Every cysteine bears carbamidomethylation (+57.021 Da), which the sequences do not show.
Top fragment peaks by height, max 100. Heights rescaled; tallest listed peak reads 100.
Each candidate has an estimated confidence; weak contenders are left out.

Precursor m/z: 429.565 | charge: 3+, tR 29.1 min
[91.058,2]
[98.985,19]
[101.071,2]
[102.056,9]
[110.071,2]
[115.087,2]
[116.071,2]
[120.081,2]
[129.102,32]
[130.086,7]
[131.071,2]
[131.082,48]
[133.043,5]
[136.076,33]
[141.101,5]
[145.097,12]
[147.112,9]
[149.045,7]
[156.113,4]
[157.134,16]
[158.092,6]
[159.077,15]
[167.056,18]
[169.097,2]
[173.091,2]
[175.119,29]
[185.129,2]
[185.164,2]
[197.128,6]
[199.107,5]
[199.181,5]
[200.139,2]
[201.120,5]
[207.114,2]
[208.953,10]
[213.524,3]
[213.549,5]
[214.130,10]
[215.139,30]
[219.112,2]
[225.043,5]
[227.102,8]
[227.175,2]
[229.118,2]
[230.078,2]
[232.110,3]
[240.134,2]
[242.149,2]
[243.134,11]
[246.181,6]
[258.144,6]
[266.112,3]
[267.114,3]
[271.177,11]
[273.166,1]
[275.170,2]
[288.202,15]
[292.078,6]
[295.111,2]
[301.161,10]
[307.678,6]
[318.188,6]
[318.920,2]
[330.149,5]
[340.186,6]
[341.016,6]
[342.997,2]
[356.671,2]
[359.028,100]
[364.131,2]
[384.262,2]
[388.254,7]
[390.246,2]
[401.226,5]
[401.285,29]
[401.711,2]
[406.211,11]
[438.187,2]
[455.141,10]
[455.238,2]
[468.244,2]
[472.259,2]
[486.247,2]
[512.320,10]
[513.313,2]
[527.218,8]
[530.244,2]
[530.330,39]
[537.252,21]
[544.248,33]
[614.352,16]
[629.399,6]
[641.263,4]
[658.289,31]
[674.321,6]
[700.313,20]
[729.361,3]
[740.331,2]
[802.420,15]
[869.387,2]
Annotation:
* 175.119 = y1
* 288.202 = y2
* 401.285 = y3
* 530.330 = y4
* 629.399 = y5
* 214.130 = b2
* 301.161 = b3
* 544.248 = b5
* 658.289 = b6
* 158.092 = y1-NH3
* 271.177 = y2-NH3
* 384.262 = y3-NH3
* 512.320 = y4-H2O
* 527.218 = b5-NH3
* 641.263 = b6-NH3
* 740.331 = b7-NH3
* 273.166 = a3
* 101.071 = immonium Q
* 102.056 = immonium E
Candidate sequences:
1. RGSQDNVEIIR (confident, 99%)
Calculated mass: 1285.6739 Da
Intensity explained: 28%
Cleavages seen: 8 of 10
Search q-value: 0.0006
Stretches of unproven order: R1-G2, Q4-D5

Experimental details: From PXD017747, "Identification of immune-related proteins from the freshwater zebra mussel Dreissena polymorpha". The sample originates from Dreissena polymorpha. Digestion enzyme: trypsin. The mass spectrometer was Q Exactive HF.